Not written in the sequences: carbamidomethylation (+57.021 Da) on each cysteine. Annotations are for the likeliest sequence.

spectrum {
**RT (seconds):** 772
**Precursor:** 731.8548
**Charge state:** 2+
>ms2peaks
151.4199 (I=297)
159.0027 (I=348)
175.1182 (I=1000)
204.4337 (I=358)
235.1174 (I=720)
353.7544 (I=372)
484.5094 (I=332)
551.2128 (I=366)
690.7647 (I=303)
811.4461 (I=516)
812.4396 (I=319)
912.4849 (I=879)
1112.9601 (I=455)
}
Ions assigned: 175.12 is y1 +R, 811.45 is y7, 912.48 is y8 +T, 551.21 is b6, 235.12 is int. PH
Best candidate: GGDSPHTTHALVDR
Estimated probability: 60%

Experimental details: The sample was prepared from Mycobacterium tuberculosis. Recorded for this sample: material: cells; medium: Middlebrook 7H9 with OADC; extract: whole-cell lysate, in-gel trypsin digest. Protease: trypsin. For these measurements the instrument was Q Exactive.